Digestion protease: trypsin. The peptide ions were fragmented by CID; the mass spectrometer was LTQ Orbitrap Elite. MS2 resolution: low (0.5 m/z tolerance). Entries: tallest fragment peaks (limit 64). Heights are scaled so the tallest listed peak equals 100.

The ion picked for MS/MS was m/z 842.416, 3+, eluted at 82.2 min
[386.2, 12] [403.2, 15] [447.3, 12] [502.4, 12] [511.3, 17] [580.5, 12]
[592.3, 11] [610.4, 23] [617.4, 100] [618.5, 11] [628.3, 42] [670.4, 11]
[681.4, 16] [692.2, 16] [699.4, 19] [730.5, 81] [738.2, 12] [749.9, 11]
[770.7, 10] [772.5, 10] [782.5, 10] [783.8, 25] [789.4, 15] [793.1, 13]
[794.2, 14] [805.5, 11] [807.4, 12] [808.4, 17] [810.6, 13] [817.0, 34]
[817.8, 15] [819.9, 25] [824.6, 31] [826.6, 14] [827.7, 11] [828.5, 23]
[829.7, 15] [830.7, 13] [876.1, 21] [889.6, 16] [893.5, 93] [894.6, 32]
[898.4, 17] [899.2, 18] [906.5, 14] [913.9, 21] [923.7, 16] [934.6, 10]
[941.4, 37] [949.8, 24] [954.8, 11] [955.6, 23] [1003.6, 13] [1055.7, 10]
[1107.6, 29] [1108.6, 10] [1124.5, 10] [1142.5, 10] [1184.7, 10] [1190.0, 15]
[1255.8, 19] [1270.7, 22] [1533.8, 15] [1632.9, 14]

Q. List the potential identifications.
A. SAPSDAVAEINSLYDVYLDVQQK
Match probability: 99%

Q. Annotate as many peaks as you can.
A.
386.2 y3-NH3
403.2 y3
447.3 y7^2
502.4 y4
511.3 b6-H2O
610.4 b7-H2O
617.4 y5
618.5 y5 isotope
628.3 b7 or b13^2
681.4 b8-H2O
699.4 b8
730.5 y6
793.1 y13^2
817.0 b16^2
828.5 b9
889.6 b17-H2O^2
893.5 y7
894.6 y7 isotope
898.4 b17^2
913.9 y15^2
941.4 b10
949.8 y16^2
1003.6 b19-H2O^2
1055.7 b11
1107.6 y9
1108.6 y9 isotope
1142.5 b12
1255.8 b13
1270.7 y10
1533.8 b15
1632.9 b16

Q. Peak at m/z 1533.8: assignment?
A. What appears at m/z 1533.8 is b15, namely the first 15 residues (SAPSDAVAEINSLYD), charge 1+.

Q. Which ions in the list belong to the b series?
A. b8, b9, b10, b11, b12, b13, b15, b16 and b17.

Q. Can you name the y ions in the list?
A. y3, y4, y5, y6, y7, y9, y10, y13, y15 and y16.